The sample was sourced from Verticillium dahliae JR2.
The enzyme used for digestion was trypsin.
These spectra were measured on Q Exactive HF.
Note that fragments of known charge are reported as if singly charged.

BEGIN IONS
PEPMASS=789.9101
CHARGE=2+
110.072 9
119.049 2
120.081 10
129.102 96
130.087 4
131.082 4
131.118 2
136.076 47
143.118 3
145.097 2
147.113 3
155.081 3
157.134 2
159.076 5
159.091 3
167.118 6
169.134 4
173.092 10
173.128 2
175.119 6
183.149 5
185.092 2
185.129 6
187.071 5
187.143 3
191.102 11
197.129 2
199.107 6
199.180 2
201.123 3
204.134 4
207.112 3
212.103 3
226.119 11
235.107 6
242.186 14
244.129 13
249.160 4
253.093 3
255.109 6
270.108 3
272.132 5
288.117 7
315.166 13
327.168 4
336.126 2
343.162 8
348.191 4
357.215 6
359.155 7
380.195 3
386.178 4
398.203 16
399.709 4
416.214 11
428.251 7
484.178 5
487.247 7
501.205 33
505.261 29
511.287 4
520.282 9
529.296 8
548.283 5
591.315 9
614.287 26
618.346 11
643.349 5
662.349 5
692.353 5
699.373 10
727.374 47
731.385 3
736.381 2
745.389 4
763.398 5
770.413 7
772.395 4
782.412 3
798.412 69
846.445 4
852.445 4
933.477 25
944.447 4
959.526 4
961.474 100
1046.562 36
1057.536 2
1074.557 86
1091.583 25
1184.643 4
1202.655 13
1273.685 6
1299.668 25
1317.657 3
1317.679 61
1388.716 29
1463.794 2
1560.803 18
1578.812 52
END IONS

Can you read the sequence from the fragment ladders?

The precursor's neutral mass is 1577.806 Da, given m/z 789.9101 and charge 2+.

y ladder, read from the C-terminal end, beginning with water plus a proton (19.018):
y2 191.102: +172.084 = a gap, perhaps A + T
y(n) 505.261: +314.159 = a gap, perhaps K + W
y(n) 618.346: +113.085 = L/I
y(n) 852.445: +234.099 = a gap, perhaps A + Y, or F + S, or H + P
y(n) 1463.794: +611.349 = an unassigned stretch
Intact peptide (MH+) less the final y ion: 115.02 = D

b series from the N-terminal end, starting value H+ (1.007):
b2 272.132: +271.125 = a gap, perhaps D + R
b3 386.178: +114.046 = N
b4 501.205: +115.027 = D
b5 614.287: +113.082 = L/I
b6 727.374: +113.087 = L/I
b7 798.412: +71.038 = A
b8 961.474: +163.062 = Y
b9 1074.557: +113.083 = L/I
b10 1202.655: +128.098 = K
b11 1317.679: +115.024 = D
b12 1388.716: +71.037 = A
What remains between the final b ion and the whole peptide (MH+, less water)? 172.09 = a gap, perhaps A + T

Joining the ladders at b 272.132 and y 1463.794: 156.11 = R

Sequence with mass gaps: DRNDLLAYLKDA[172.084 Da]. Each L may be isoleucine.

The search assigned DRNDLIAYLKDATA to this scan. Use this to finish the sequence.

Gap 172.084 -> TA (172.085)
Its calculated mass is 1577.805 Da, and the precursor gives 1577.806.

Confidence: 0.99
Annotation:
136.076  imm. Y
157.134  int(IA-CO)
159.076  int(DA-CO)
173.092  y2-H2O
185.129  int(IA)
187.071  int(DA)
191.102  y2
207.112  int(AY-CO)
235.107  int(AY)
242.186  int(LK)
244.129  y3-H2O
255.109  b2-NH3
270.108  int(DAT-H2O)
272.132  b2
288.117  int(DAT)
315.166  int(KDA)
343.162  int(NDL)
348.191  int(IAY)
357.215  int(LKD)
359.155  y4-H2O
386.178  b3
399.709  b7^2+
416.214  int(KDAT)
428.251  int(LKDA)
484.178  b4-NH3
487.247  y5-H2O
501.205  b4
505.261  y5
614.287  b5
618.346  y6
699.373  a6
727.374  b6
736.381  b13-H2O^2+
745.389  b13^2+
763.398  y7-H2O
770.413  a7
798.412  b7
852.445  y8
933.477  a8
944.447  b8-NH3
961.474  b8
1046.562  a9
1057.536  b9-NH3
1074.557  b9
1184.643  b10-H2O
1202.655  b10
1299.668  b11-H2O
1317.679  b11
1388.716  b12
1463.794  y13
1578.812  parent